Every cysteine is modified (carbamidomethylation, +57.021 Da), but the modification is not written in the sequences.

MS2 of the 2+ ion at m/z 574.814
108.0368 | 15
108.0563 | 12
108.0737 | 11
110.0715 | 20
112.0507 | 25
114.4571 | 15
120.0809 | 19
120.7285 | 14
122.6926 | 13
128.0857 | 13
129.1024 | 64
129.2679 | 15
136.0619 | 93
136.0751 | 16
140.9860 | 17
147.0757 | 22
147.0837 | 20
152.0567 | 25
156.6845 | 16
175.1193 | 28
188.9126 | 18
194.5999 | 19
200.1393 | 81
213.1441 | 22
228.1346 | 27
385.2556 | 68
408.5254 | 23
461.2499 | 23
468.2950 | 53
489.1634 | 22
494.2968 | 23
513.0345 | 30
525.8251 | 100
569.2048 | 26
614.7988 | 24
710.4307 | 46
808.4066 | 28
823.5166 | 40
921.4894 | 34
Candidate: NLLNKT[Phospho]PLR [high, 99%]
Modifications: phosphorylation on T6
Chemical formula: C47H86N15O16P
Intensity explained: 45%
Observed mass: 1147.613 Da
Stretches of unproven order: N1-L2, N4-T6, P7-L8
Identified fragments: y1+ +R = 175.1193 | y3+ +PL = 385.2556 | y6+ +NKT[Phospho] = 808.4066 | y7+ +L = 921.4894 | y7++ = 461.2499 | b2+ +NL = 228.1346 | y4-H3PO4+ = 468.2950 | y6-H3PO4+ = 710.4307 | y7-H3PO4+ = 823.5166 | a2+ = 200.1393 | precursor-H3PO4++ = 525.8251

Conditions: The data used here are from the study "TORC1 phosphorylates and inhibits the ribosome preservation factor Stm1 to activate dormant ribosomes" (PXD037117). The study's record names Saccharomyces cerevisiae and Homo sapiens. Conditions of this sample: extract: phosphopeptides (Fe(III)-IMAC enrichment). Data acquired on Orbitrap Fusion Lumos.